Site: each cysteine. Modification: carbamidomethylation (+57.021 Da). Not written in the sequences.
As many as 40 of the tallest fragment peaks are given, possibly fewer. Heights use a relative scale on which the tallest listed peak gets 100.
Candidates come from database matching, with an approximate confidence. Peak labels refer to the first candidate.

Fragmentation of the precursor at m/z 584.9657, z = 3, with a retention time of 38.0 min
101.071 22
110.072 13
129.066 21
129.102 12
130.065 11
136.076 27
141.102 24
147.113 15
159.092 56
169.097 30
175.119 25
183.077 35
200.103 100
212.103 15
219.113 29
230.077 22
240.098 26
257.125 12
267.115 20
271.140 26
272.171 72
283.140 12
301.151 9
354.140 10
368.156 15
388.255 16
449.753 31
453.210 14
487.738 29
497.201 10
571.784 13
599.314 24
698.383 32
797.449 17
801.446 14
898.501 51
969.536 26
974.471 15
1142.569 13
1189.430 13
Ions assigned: 147.113 (y1); 599.314 (y5); 698.383 (y6); 797.449 (y7); 257.125 (b2); 129.102 (y1-H2O); 240.098 (b2-NH3); 368.156 (b3-NH3); 497.201 (b4-NH3); 101.071 (a1); 354.140 (internal SHE); 453.210 (internal VSHE); 110.072 (immonium H); 159.092 (immonium W)
Peptide call: QQQEQQWVVSHEVK
Estimated confidence: 90%
Molecular formula: C76H117N23O25
Precursor mass error: +9.2 ppm
Source protein: Uncharacterized protein (CHLRE_03g161550v5, A8IFZ1)
Organism: Chlamydomonas reinhardtii

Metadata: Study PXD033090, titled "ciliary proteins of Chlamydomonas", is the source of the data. Source organism: Chlamydomonas reinhardtii. Cilia isolated by pH shock deciliation and sucrose gradient; RIPA lysis, acetone precipitation, reduction/alkylation, trypsin digestion in SDC; nano-LC C18 (EASY-nLC1200) on Q Exactive HF-X, DDA top 20 HCD; label-free quantification. Protein digestion was performed with trypsin. How were the ions fragmented? By HCD.